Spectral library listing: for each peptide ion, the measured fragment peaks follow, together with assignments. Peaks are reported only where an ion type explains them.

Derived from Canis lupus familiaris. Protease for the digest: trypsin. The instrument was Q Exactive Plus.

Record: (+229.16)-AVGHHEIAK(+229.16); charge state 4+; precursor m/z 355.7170
102.055 9 Imm-E
110.072 100 Imm-H
195.087 1 int(GH)
230.170 24 whole tag
239.113 2 int(HE-CO)
249.098 4 int(HE-H2O)
267.108 6 int(HE)
273.212 5 a1
275.125 2 int(HH)
287.490 1 b6^3+
297.683 2 b4^2+
301.207 18 b1
359.249 1 y1-NH3
366.211 21 b5^2+
372.280 2 a2
376.275 47 y1
400.276 5 b2
421.725 4 b6-H2O^2+
430.732 27 b6^2+
447.312 36 y2
457.296 12 b3
461.187 1 int(GHHE)
473.277 1 y6-H2O^2+
487.276 2 b7^2+
560.396 2 y3
566.360 13 a4
594.355 37 b4
689.439 2 y4
Conf.: 0.99

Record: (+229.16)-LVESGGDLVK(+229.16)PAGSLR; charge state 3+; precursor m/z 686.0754
112.087 4 Imm-R-NH3
158.093 7 y1-NH3
175.119 29 y1
230.170 100 whole tag
315.259 10 a1
343.254 18 b1
442.323 9 b2
479.307 3 y7^2+
571.363 9 b3
583.316 5 y6-NH3
585.382 27 y9^2+
600.345 17 y6
728.942 15 b10^2+
743.431 5 y13^2+
807.957 6 y14^2+
857.489 10 y15^2+
887.465 22 b7
941.549 5 b15^2+
957.598 4 y7
1000.554 5 b8
1099.623 4 b9
Conf.: 0.99

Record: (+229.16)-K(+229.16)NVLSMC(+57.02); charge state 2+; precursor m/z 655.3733
104.053 10 Imm-M
133.043 28 Imm-C(cam)
179.048 96 y1
230.170 93 whole tag
310.089 23 y2
457.316 83 b4^2+
491.825 23 b5-H2O^2+
500.831 100 b5^2+
557.346 7 b6-H2O^2+
566.352 26 b6^2+
587.427 9 b1
646.368 6 prec-H2O^2+
646.862 12 prec-NH3^2+
701.474 19 b2
772.545 12 a3
800.539 18 b3
913.619 16 b4
1000.661 11 b5
Conf.: 0.99

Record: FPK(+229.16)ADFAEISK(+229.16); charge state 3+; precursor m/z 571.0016
102.055 24 Imm-E
120.081 75 Imm-F
230.170 100 whole tag
328.210 23 b4-H2O^2+
334.141 6 int(ADF)
337.215 8 b4^2+
376.276 60 y1
394.728 14 b5^2+
463.307 87 y2
568.302 6 b8^2+
576.391 36 y3
602.391 10 b3
687.423 7 y4-H2O
705.434 31 y4
788.448 10 b5
Conf.: 0.99

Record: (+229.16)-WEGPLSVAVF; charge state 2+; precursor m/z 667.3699
102.055 5 Imm-E
120.081 100 Imm-F
143.118 36 int(VA-CO)
159.091 8 Imm-W
159.113 14 int(SV-CO)
166.086 32 y1
171.113 23 int(VA)
183.149 9 int(PL-CO)
187.108 17 int(SV)
211.144 5 int(PL)
230.170 59 whole tag
258.145 7 int(SVA)
265.154 18 y2
416.249 18 b1
545.292 30 b2
584.299 8 b3-H2O
602.313 93 b3
784.451 15 a5
812.451 41 b5
871.481 10 a6
881.472 100 b6-H2O
899.481 82 b6
980.535 16 b7-H2O
998.554 27 b7
1069.589 34 b8
Conf.: 0.99